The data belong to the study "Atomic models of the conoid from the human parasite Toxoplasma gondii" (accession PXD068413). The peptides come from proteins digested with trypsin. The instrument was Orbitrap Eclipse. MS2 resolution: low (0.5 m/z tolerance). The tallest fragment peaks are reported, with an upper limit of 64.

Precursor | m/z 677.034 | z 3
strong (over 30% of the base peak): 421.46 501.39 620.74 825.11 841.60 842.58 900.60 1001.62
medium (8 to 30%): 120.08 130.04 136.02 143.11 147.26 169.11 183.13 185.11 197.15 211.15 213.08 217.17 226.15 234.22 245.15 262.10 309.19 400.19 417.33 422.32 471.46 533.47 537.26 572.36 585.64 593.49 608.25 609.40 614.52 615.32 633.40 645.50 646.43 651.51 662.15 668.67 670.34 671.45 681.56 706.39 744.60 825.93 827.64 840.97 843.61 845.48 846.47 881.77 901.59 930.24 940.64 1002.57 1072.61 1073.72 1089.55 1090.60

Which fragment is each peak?
  262.10 y2
  417.33 y7++
  1001.62 y9
  501.39 y9++
  1072.61 y10
  572.36 y11++
  608.25 y12++
  681.56 y13++
  825.11 y16++
  881.77 y17++
  930.24 y18++
  620.74 y18+++
  245.15 y2-NH3
  143.11 a2
  537.26 b6-H2O or y10++
  120.08 Imm-F
  1002.57 y9 13C

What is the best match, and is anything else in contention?
VAPLSSLFAAAPAHSFSLSR
Certainty: almost certain, 99%
Competing matches: -

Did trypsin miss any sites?
Zero.

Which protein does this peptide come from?
Uncharacterized protein (TGME49_205190, S8GDU4), residues 1104 to 1123.

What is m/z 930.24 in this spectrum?
The peak at m/z 930.24 is the ion y18++, which here means the last 18 residues (PLSSLFAAAPAHSFSLSR), charge 2+.